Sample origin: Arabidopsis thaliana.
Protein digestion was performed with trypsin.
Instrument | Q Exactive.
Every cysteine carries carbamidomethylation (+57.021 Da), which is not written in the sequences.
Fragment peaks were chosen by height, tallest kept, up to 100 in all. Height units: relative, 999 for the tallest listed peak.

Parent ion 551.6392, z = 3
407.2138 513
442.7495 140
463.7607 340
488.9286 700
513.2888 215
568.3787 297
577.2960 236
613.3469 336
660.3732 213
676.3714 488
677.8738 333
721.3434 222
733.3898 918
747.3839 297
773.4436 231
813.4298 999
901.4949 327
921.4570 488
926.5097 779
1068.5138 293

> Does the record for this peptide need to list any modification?
None.

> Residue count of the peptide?
15 residues in total.

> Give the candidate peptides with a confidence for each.
AVQESLVLHVDSLSR, high

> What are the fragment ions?
577.30 y5 | 676.37 y6 | 813.43 y7 | 407.21 y7(2+) | 926.51 y8 | 463.76 y8(2+) | 513.29 y9(2+) | 613.35 y11(2+) | 677.87 y12(2+) | 733.39 y13-17(2+)

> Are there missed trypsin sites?
Missed sites: 0.

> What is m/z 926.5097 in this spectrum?
For m/z 926.5097, the assignment is y8: the last 8 residues (LHVDSLSR), charge 1+.